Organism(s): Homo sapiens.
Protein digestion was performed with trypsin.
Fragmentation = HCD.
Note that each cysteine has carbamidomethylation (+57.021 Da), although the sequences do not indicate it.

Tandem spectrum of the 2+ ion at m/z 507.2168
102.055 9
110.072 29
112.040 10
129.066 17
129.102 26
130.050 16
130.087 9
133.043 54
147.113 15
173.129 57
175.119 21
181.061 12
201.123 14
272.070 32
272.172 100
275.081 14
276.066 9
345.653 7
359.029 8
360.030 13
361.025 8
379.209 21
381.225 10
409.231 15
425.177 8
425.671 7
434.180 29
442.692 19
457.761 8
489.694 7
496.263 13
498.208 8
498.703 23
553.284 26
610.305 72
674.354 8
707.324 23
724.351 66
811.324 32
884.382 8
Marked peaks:
- y1 +R, 175.119
- y2 +P, 272.172
- y3 +H, 409.231
- y4 +S, 496.263
- y5 +G, 553.284
- y6 +G, 610.305
- y7 +N, 724.351
- y8 +C, 884.382
- y8++, 442.692
- b1 +(+42.01)-S, 130.050
- y7-NH3, 707.324
- y8-NH3++, 434.180
- b2-H2O, 272.070
- a1, 102.055
- precursor-H2O++, 498.208
- precursor-NH3++, 498.703
- int(CN), 275.081
- H immonium, 110.072
- C(cam) immonium, 133.043
Best match: (+42.01)-SCNGGSHPR
Probability correct: 99%
Formula: C38H60N16O15S; Source protein: Desmoplakin (DSP, P15924); Position in protein: 2-10; Protein's organism: Homo sapiens; Order not shown by the fragments: none